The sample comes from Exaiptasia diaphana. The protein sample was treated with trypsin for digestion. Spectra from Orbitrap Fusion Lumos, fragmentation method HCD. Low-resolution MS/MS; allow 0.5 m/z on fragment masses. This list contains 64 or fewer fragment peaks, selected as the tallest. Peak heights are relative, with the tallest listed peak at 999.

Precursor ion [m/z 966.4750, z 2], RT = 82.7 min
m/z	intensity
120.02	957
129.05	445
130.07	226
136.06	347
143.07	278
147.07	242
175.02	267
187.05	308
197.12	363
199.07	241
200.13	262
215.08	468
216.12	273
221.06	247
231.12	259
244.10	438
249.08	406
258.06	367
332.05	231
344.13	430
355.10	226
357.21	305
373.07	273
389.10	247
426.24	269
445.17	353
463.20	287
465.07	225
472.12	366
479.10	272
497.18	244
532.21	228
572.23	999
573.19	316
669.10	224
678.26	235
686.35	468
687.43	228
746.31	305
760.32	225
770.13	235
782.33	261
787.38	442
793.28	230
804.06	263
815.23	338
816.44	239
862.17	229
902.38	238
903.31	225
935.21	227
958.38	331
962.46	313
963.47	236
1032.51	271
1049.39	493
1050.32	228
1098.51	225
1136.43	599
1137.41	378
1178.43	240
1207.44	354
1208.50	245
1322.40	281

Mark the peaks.
y1 +K at 147.07, y5 at 572.23, y6 +N at 686.35, y7 +E at 815.23, y8 +F at 962.46, y9 +S at 1049.39, y10 +S at 1136.43, y11 +A at 1207.44, y12 +D at 1322.40, b2 +LT at 215.08, b4 +FT at 463.20, y1-H2O at 129.05, y2-NH3 at 258.06, b2-H2O at 197.12, b3-H2O at 344.13, b4-H2O at 445.17, a2 at 187.05, precursor-NH3++ at 958.38, F immonium at 120.02, y5 isotope at 573.19, y6 isotope at 687.43, y8 isotope at 963.47, y9 isotope at 1050.32, y10 isotope at 1137.41, y11 isotope at 1208.50

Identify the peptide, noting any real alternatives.
1) LTFTFDASSFENPSLQK [99%]

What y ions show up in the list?
y1, y5, y6, y7, y8, y9, y10, y11 and y12.